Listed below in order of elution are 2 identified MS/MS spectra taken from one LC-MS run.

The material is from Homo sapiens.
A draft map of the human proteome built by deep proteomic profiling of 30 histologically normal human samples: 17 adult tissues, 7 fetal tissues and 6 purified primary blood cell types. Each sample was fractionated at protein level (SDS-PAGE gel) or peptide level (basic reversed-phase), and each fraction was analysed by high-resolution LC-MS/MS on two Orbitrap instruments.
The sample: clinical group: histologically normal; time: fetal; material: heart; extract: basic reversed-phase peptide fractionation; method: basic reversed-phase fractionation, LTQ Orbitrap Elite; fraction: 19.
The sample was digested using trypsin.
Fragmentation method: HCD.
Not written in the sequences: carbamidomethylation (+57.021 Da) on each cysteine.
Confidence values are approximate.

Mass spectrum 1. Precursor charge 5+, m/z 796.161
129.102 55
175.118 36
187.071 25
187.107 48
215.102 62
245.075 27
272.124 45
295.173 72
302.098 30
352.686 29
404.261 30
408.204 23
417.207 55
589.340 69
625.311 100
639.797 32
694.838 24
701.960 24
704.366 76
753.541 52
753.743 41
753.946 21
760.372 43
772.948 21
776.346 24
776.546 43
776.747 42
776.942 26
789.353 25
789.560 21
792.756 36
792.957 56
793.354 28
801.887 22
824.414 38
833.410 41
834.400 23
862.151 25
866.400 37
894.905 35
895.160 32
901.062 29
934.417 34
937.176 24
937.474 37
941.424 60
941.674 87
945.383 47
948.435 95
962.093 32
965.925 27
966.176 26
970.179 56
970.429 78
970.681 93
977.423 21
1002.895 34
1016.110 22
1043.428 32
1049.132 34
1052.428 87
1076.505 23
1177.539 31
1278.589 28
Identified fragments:
y1 +R: 175.118
y3 +TK: 404.261
y5 +GQ: 589.340
y5^2+: 295.173
y6 +N[Deamidated]: 704.366
y6^2+: 352.686
y7 +E: 833.410
y7^2+: 417.207
y8 +D: 948.435
y10 +TQ: 1177.539
y11 +T: 1278.589
y11^2+: 639.797
y14^2+ +GAL: 760.372
y15^2+ +K: 824.414
y17^3+ +PE: 625.311
y35^5+: 776.346
b2 +VD: 215.102
b3 +G: 272.124
b19^2+: 1052.428
b19^3+: 701.960
y7-H2O^2+: 408.204
b19-H2O^2+: 1043.428
a2: 187.107
precursor-NH3^5+: 792.756
int(GE): 187.071
int(ED): 245.075
int(DGE): 302.098
y35^5+ isotope: 776.546
y35^5+ 2nd isotope: 776.747
y35^5+ 3rd isotope: 776.942
precursor-NH3^5+ isotope: 792.957
Top candidate: VDGEDEEGKEDGREEGKEDPEKGALTTQDEN[Deamidated]GQTKR
Confidence: fairly confident
Modified residues: deamidation on N31
Monoisotopic mass: 3975.7690 Da
Bond coverage: 14 of 35
Protein match: A-kinase anchor protein 8-like (AKAP8L, Q9ULX6)

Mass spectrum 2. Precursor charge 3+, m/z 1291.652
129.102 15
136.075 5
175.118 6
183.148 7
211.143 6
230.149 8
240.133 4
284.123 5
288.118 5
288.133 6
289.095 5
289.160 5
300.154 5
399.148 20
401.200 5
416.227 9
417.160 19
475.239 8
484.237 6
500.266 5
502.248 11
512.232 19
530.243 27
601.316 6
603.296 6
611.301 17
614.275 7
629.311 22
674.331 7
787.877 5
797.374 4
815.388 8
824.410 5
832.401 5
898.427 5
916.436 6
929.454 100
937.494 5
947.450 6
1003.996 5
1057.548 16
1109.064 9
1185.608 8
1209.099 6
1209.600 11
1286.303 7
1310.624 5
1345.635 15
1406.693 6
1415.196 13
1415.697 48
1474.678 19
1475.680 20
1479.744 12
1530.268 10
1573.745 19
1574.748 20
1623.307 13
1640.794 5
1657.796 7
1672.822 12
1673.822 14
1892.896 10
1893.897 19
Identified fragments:
y1 +R: 175.118
y2 +N: 289.160
y3 +W: 475.239
y4 +Q: 603.296
y5 +A: 674.331
y7 +GT: 832.401
y8 +P: 929.454
y9 +K: 1057.548
y10 +Q: 1185.608
y11 +C: 1345.635
y12 +E: 1474.678
y13 +V: 1573.745
y14 +V: 1672.822
y16 +GY: 1892.896
y22^2+: 1209.099
y26^2+: 1415.196
b4: 417.160
b5 +L: 530.243
b6 +V: 629.311
b7 +W: 815.388
b8 +T: 916.436
b16: 1657.796
y26-NH3^2+: 1406.693
b3-H2O: 284.123
b4-H2O: 399.148
b5-H2O: 512.232
b6-H2O: 611.301
b7-H2O: 797.374
b8-H2O: 898.427
a5: 502.248
a6: 601.316
int(PL-CO): 183.148
int(PL): 211.143
int(TK): 230.149
int(TAD): 288.118
int(WT): 288.133
int(CQ): 289.095
int(ADL): 300.154
int(TADL): 401.200
int(WTK): 416.227
Y immonium: 136.075
y22^2+ isotope: 1209.600
y12 isotope: 1475.680
y13 isotope: 1574.748
y14 isotope: 1673.822
y16 isotope: 1893.897
Top candidate: ETADLVWTKPLSDGGSPILGYVVECQKPGTAQWNR
Confidence: confident
Modified residues: only the fixed ones
Monoisotopic mass: 3871.9203 Da
Bond coverage: 22 of 34
Protein match: Titin (TTN, Q8WZ42)